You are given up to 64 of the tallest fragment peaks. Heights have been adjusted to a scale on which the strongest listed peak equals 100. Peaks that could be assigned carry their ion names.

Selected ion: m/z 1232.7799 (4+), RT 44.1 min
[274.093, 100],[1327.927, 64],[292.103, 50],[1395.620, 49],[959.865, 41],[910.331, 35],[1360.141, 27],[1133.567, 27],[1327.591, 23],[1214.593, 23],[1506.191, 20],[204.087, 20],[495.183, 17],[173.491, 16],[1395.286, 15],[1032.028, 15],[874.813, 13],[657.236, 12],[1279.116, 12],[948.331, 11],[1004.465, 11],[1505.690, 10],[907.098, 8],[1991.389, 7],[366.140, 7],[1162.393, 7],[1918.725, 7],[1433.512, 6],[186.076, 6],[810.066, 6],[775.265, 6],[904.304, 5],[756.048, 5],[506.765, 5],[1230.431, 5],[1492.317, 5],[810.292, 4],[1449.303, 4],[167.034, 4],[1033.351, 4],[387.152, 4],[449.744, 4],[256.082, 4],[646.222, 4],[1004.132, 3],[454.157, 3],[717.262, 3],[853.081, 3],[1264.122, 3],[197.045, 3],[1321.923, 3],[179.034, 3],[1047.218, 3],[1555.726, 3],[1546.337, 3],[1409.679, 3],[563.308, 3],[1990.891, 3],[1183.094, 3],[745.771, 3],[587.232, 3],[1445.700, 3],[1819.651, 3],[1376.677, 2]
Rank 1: no reliable match
Neutral mass: 4927.090 Da

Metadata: The sample was prepared from Homo sapiens. Experimental condition: strain: SH-SY5Y; material: conditioned culture medium (secretome); genotype: wild type; medium: serum-free RPMI. Digestion was done with trypsin. The measurements used Orbitrap Fusion as the mass spectrometer and HCD for fragmentation.